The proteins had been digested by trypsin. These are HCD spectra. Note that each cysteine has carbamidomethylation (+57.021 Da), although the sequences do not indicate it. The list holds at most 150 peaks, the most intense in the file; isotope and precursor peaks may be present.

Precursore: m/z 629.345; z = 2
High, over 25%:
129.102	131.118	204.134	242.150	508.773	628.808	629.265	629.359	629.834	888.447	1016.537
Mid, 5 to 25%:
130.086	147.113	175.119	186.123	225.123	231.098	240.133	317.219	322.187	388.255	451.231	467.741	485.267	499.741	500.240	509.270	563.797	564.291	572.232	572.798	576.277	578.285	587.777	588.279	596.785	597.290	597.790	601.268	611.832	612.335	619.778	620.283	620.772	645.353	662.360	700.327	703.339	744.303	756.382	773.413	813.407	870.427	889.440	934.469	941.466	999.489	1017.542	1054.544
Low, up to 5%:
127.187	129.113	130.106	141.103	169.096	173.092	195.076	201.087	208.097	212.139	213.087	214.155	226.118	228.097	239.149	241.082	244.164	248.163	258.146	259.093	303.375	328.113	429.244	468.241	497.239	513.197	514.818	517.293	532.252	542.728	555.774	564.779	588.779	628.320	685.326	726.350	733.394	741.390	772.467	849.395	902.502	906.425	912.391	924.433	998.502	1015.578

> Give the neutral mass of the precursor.
A neutral mass of 1256.675 Da follows from (m/z − 1.00728) × 2.

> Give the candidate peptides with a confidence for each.
LQKDQQEAIGK
Estimated confidence: 99%

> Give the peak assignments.
129.102: y1-H2O, 130.086: y1-NH3, 130.106: y1-H2O iso1, 147.113: y1, 173.092: int. EA-CO, 186.123: y2-H2O, 201.087: int. EA, 204.134: y2, 214.155: a2, 225.123: b2-NH3, 242.150: b2, 317.219: y3, 388.255: y4, 485.267: b4, 508.773: y9++, 509.270: y9++ iso1, 517.293: y5, 563.797: y10-H2O++, 564.291: y10-NH3++, 572.798: y10++, 645.353: y6, 741.390: b6, 756.382: y7-NH3, 773.413: y7, 870.427: b7, 888.447: y8, 924.433: b8-NH3, 941.466: b8, 999.489: y9-NH3, 1016.537: y9, 1017.542: y9 iso1, 1054.544: b9